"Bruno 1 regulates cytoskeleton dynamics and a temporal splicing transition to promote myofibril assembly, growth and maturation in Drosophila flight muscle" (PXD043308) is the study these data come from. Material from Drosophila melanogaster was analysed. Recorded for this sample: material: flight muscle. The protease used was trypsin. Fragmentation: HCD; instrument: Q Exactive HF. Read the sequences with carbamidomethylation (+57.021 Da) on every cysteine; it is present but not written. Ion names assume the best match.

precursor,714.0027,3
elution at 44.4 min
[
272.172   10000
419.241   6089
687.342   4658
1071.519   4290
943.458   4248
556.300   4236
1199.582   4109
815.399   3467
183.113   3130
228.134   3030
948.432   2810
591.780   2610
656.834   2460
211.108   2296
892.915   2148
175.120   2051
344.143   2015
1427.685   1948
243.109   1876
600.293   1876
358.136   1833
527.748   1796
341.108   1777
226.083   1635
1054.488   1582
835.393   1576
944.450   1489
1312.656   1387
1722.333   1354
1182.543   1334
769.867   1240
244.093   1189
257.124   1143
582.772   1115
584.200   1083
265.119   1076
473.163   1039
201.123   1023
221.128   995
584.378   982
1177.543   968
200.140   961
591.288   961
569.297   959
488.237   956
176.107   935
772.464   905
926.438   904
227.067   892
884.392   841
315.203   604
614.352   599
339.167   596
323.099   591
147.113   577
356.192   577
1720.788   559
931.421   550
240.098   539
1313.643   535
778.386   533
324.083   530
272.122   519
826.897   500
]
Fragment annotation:
m/z 175.120: y1+
m/z 272.172: y2+
m/z 419.241: y3+
m/z 556.300: y4+
m/z 687.342: y5+
m/z 815.399: y6+
m/z 943.458: y7+
m/z 1071.519: y8+
m/z 1199.582: y9+
m/z 600.293: y9++
m/z 1312.656: y10+
m/z 656.834: y10++
m/z 1427.685: y11+
m/z 778.386: y12++
m/z 835.393: y13++
m/z 892.915: y14++
m/z 228.134: b2+
m/z 356.192: b3+
m/z 926.438: y7-NH3+
m/z 1054.488: y8-NH3+
m/z 527.748: y8-NH3++
m/z 1182.543: y9-NH3+
m/z 591.780: y9-NH3++
m/z 769.867: y12-NH3++
m/z 884.392: y14-NH3++
m/z 948.432: y15-NH3++
m/z 211.108: b2-NH3+
m/z 339.167: b3-NH3+
m/z 200.140: a2+
m/z 243.109: int(NQ)
m/z 244.093: int(QD)
m/z 257.124: int(QQ)
m/z 358.136: int(NQD)
m/z 473.163: int(DNQD)
Sequence: LNQDNQDIQQQQMHFPR (confidence 99%)
Matched intensity: 73% | Bonds covered: 15 of 16 | Source protein: Fat-body protein 1 (Fbp1, Q04691) | Position in protein: 506-522 | Protein's organism: Drosophila melanogaster | Precursor neutral mass: 2138.986 Da